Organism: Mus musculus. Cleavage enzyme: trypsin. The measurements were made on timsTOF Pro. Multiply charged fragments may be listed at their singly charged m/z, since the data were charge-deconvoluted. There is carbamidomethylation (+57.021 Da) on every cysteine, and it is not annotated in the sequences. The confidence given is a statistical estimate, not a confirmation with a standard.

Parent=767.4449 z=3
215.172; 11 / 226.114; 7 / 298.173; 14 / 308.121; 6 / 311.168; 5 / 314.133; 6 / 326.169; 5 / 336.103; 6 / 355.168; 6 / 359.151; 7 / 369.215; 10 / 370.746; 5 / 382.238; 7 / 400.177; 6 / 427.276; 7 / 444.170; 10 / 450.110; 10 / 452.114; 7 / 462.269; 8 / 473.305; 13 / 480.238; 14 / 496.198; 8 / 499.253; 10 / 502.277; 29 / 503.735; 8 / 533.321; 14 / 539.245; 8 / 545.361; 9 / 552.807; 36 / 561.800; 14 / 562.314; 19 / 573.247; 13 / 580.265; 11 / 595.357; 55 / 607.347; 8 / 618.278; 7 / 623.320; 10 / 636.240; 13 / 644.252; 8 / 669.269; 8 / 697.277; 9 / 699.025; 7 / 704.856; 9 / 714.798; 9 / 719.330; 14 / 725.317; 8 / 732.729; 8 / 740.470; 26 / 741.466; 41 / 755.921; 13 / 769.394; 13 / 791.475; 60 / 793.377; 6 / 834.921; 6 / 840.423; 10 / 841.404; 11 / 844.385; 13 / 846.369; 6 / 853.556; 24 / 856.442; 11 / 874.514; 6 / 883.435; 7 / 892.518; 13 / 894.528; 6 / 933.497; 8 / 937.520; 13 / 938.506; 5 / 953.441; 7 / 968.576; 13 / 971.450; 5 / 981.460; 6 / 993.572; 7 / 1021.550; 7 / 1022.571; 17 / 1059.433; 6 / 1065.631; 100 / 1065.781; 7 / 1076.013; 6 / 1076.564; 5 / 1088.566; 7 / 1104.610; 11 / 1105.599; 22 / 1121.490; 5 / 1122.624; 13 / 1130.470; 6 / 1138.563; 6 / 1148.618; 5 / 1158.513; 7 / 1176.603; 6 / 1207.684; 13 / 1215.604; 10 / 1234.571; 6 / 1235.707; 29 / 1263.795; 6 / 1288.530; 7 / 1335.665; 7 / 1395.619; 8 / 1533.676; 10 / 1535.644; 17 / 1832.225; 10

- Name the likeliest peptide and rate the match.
  1) VRPLEPVTETLPDLPGITKPK, probability 99%

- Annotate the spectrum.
  - 326.169: int EPV
- 369.215: int PGIT
- 427.276: y8++
- 473.305: y4
- 502.277: b9-H2O++
- 533.321: y10++
- 552.807: b10-H2O++
- 561.800: b10++
- 595.357: b5
- 740.470: y7
- 791.475: b7
- 853.556: y8
- 874.514: b8-H2O
- 892.518: b8
- 968.576: y9
- 993.572: a9
- 1021.550: b9
- 1065.631: y10
- 1104.610: b10-H2O
- 1105.599: b10-NH3
- 1122.624: b10
- 1235.707: b11